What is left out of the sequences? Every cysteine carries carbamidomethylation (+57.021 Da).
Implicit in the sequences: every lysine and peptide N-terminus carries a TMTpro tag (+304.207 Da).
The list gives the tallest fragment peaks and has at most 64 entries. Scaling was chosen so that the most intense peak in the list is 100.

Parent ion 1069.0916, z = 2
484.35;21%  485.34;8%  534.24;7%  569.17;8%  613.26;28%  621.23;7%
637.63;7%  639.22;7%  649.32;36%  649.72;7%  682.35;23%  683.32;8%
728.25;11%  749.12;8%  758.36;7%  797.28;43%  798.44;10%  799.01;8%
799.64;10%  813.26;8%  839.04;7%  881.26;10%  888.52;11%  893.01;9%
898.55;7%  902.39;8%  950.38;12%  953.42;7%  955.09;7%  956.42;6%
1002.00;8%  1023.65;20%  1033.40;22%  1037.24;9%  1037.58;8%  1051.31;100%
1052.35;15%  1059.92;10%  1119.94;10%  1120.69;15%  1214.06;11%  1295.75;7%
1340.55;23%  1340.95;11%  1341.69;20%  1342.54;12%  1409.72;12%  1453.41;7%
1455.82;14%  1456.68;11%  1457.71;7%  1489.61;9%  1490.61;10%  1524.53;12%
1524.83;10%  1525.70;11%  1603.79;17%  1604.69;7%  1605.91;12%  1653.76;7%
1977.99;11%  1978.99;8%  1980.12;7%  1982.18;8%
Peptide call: TYIN(deam)SLAILDDEPVIR
Reliability: 70%
Could also be: another sequence or form - 30%
Neutral mass: 2136.169 Da
Identified fragments: 1051.31 = b7-17, 797.28 = b4, 613.26 = y5, 682.35 = b3, 1340.55 = y12, 484.35 = y4, 1052.35 = b7-17 isotope, 1455.82 = y13, 1409.72 = b10, 1524.53 = b11, 1456.68 = y13 isotope, 728.25 = y6, 1059.92 = p-18^2+, 798.44 = b4 isotope, 683.32 = b3 isotope, 569.17 = b2, 485.34 = y4 isotope, 1653.76 = b12, 956.42 = y8

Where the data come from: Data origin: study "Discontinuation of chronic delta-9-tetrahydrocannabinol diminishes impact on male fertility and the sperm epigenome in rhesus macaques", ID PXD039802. The sample comes from Macaca mulatta. Sample conditions: run type: fraction series; material: seminal fluid; mixed conditions: pre-THC, moderate THC, heavy THC and post-discontinuation samples plus pooled reference. Enzyme used for proteolysis: trypsin. What were the spectra measured on? Orbitrap Fusion. The fragment scans are low resolution (about ±0.5 m/z).